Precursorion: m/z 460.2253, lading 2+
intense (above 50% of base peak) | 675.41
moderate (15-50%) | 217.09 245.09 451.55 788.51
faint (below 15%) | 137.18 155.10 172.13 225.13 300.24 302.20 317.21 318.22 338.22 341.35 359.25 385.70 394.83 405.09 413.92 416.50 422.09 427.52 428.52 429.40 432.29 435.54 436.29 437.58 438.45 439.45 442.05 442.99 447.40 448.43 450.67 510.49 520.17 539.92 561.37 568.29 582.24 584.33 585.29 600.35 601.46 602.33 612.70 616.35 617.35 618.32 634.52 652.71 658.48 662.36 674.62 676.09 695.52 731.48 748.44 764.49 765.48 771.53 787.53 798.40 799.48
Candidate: MLNNEYK(+8.01)
Match confidence: 99%
Other possibilities: nothing close
Modified residues: a heavy SILAC label on K7
Mass error: -0.0 ppm
Explained intensity: 66%
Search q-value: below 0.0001
Organism: Staphylococcus aureus
Precursor neutral mass: 918.436 Da
Stretches of unproven order: none
Annotation:
- y1, 155.10
- a2, 217.09
- b2, 245.09
- y2, 318.22
- b3, 359.25
- y6^2, 394.83
- y3-18, 429.40
- y3, 447.40
- precursor-18^2, 451.55
- y4, 561.37
- b5-17, 585.29
- b5, 602.33
- y5, 675.41
- b6-17, 748.44
- b6, 765.48
- y6, 788.51

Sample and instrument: The sample was sourced from Staphylococcus aureus subsp. aureus str. Newman. Cleavage enzyme: trypsin. Fragmentation method: CID. Fragments were measured at unit resolution, so match them within 0.5 m/z.